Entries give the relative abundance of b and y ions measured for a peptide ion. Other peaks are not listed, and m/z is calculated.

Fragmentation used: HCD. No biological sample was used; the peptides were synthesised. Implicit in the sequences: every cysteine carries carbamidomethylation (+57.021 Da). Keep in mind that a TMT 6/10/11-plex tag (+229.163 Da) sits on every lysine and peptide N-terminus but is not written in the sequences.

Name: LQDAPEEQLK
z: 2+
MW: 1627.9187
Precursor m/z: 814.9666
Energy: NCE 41
343.2543: 330 = b1
376.2757: 330 = y1
471.3128: 200 = b2
489.3598: 170 = y2
586.3398: 1000 = b3
617.4184: 120 = y3
657.3769: 240 = b4
746.4610: 90 = y4
754.4297: 20 = b5
875.5035: 30 = y5
883.4723: 80 = b6
972.5563: 200 = y6
1012.5148: 90 = b7
1043.5934: 120 = y7
1140.5735: 60 = b8
1158.6204: 30 = y8
1253.6575: 10 = b9
1286.6790: 20 = y9
END

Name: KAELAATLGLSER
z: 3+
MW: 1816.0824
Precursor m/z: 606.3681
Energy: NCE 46
175.1190: 950 = y1
294.2177: 180 = b1++
329.7362: 180 = b2++
391.1936: 110 = y3
394.2575: 1000 = b3++
450.7996: 430 = b4++
486.3181: 460 = b5++
504.2776: 70 = y4
521.8367: 490 = b6++
561.2991: 210 = y5
572.3605: 300 = b7++
587.4281: 110 = b1
657.4133: 60 = b9++
674.3832: 150 = y6
775.4308: 100 = y7
787.5078: 160 = b3
846.4680: 160 = y8
917.5051: 120 = y9
971.6290: 80 = b5
1230.6688: 80 = y12
END

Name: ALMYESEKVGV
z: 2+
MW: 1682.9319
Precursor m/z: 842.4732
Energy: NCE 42
301.2073: 1000 = b1
414.2914: 850 = b2
545.3318: 540 = b3
631.4340: 180 = y4
705.8888: 180 = b8++
708.3952: 220 = b4
760.4766: 60 = y5
783.9337: 20 = b10++
837.4378: 300 = b5
847.5087: 170 = y6
924.4698: 160 = b6
976.5513: 60 = y7
1053.5125: 150 = b7
1139.6146: 70 = y8
END

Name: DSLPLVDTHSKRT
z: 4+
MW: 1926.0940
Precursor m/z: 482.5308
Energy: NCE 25
320.1926: 40 = y6+++
345.1971: 10 = b1
358.5349: 20 = y7+++
360.7319: 20 = y4++
391.5577: 100 = y8+++
429.2614: 80 = y5++
432.2292: 340 = b2
461.6033: 850 = y10+++
479.7852: 230 = y6++
537.2987: 670 = y7++
545.3132: 1000 = b3
586.8329: 980 = y8++
643.3749: 400 = y9++
691.9013: 430 = y10++
755.4501: 190 = b5
969.5454: 10 = b7
END

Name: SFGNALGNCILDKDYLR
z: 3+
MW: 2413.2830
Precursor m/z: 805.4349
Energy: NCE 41
175.1190: 740 = y1
288.2030: 130 = y2
317.2022: 420 = b1
451.2664: 1000 = y3
462.2792: 430 = y5++
464.2707: 220 = b2
519.7927: 70 = y6++
521.2921: 260 = b3
566.2933: 100 = y4
635.3350: 770 = b4
706.3721: 870 = b5
712.8921: 80 = y9++
819.4562: 260 = b6
876.4777: 160 = b7
923.5512: 270 = y5
982.5192: 70 = b14++
990.5206: 120 = b8
1038.5781: 80 = y6
1150.5513: 60 = b9
1151.6622: 80 = y7
END

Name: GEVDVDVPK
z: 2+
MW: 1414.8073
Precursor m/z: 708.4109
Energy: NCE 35
287.1917: 80 = b1
376.2757: 220 = y1
416.2343: 290 = b2
473.3285: 1000 = y2
515.3027: 100 = b3
572.3969: 310 = y3
630.3297: 420 = b4
687.4238: 60 = y4
729.3980: 60 = b5
786.4922: 80 = y5
844.4250: 600 = b6
901.5192: 30 = y6
943.4934: 150 = b7
1000.5876: 20 = y7
END